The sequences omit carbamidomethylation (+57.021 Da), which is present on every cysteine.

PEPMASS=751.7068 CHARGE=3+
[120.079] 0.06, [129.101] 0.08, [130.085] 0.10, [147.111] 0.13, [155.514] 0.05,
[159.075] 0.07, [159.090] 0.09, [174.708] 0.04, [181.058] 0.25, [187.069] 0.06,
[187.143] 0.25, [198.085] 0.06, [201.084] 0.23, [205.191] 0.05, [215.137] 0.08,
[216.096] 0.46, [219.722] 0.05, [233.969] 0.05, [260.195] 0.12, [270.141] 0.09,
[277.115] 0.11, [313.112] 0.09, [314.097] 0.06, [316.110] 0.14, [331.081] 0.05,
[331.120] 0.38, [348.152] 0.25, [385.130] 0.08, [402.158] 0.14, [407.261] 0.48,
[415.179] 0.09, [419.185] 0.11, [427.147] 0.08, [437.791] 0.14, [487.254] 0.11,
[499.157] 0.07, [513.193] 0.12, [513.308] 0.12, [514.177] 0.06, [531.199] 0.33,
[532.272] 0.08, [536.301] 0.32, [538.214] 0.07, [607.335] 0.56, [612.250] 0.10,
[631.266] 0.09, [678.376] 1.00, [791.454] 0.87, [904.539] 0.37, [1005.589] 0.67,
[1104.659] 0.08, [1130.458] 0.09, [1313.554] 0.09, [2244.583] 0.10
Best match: SQDAEVGDGTTSVTLLAAEFLK as its M+1 isotope
Probability: 0.90
Modified residues: none
Chemical formula: C97H158N24O37
Calculated monoisotopic mass: 2251.1220 Da
Bond coverage: 14 of 21
Species: Homo sapiens
Observed mass: 2252.099 Da (M+1 peak)
Stretches of unproven order: S1-Q2, V6-S12
Fragment matches:
[120.079] 0.06 [Imm-F], [129.101] 0.08 [y1-H2O], [130.085] 0.10 [y1-NH3], [147.111] 0.13 [y1], [155.514] 0.05 [unassigned],
[159.075] 0.07 [internal GT], [159.090] 0.09 [unassigned], [174.708] 0.04 [unassigned], [181.058] 0.25 [unassigned], [187.069] 0.06 [internal DA],
[187.143] 0.25 [internal TL-CO], [198.085] 0.06 [b2-H2O], [201.084] 0.23 [internal AE], [205.191] 0.05 [unassigned], [215.137] 0.08 [internal TL],
[216.096] 0.46 [b2], [219.722] 0.05 [unassigned], [233.969] 0.05 [unassigned], [260.195] 0.12 [y2], [270.141] 0.09 [unassigned],
[277.115] 0.11 [internal EF], [313.112] 0.09 [b3-H2O], [314.097] 0.06 [b3-NH3], [316.110] 0.14 [internal DAE], [331.081] 0.05 [unassigned],
[331.120] 0.38 [b3], [348.152] 0.25 [internal AEF], [385.130] 0.08 [b4-NH3], [402.158] 0.14 [b4], [407.261] 0.48 [y3],
[415.179] 0.09 [internal DAEV], [419.185] 0.11 [internal AAEF], [427.147] 0.08 [unassigned], [437.791] 0.14 [unassigned], [487.254] 0.11 [unassigned],
[499.157] 0.07 [unassigned], [513.193] 0.12 [b5-H2O], [513.308] 0.12 [unassigned], [514.177] 0.06 [b5-NH3], [531.199] 0.33 [b5],
[532.272] 0.08 [unassigned], [536.301] 0.32 [y4], [538.214] 0.07 [unassigned], [607.335] 0.56 [y5], [612.250] 0.10 [b6-H2O],
[631.266] 0.09 [unassigned], [678.376] 1.00 [y6], [791.454] 0.87 [y7], [904.539] 0.37 [y8], [1005.589] 0.67 [y9],
[1104.659] 0.08 [y10], [1130.458] 0.09 [b12-H2O], [1313.554] 0.09 [unassigned], [2244.583] 0.10 [unassigned]

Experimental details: Material from Homo sapiens was analysed. The proteins had been digested by trypsin. Fragmentation mode: HCD.